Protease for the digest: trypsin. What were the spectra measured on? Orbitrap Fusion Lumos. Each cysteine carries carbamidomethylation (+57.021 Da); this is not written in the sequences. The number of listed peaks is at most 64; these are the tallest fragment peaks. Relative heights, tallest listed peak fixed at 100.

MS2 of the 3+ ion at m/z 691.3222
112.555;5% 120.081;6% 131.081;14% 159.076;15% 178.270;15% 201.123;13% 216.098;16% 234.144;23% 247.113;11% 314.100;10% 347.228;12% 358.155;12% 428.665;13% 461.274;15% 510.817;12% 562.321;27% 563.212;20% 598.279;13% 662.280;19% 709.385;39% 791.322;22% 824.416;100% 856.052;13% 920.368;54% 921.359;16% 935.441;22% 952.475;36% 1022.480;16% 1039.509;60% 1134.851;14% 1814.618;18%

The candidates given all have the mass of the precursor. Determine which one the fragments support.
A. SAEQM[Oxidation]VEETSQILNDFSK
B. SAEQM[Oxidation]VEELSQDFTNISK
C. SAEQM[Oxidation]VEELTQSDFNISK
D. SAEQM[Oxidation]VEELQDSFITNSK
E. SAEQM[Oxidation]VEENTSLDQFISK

B, SAEQM[Oxidation]VEELSQDFTNISK.

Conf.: 0.99
Explained peaks: 120.081 -> immonium F, 131.081 -> a2, 159.076 -> b2, 201.123 -> int LS, 216.098 -> int SQ, 234.144 -> y2, 347.228 -> y3, 461.274 -> y4, 562.321 -> y5, 563.212 -> b5, 598.279 -> b6-CH4SO, 662.280 -> b6, 709.385 -> y6, 791.322 -> b7, 824.416 -> y7, 920.368 -> b8, 935.441 -> y8-NH3, 952.475 -> y8, 1022.480 -> y9-NH3, 1039.509 -> y9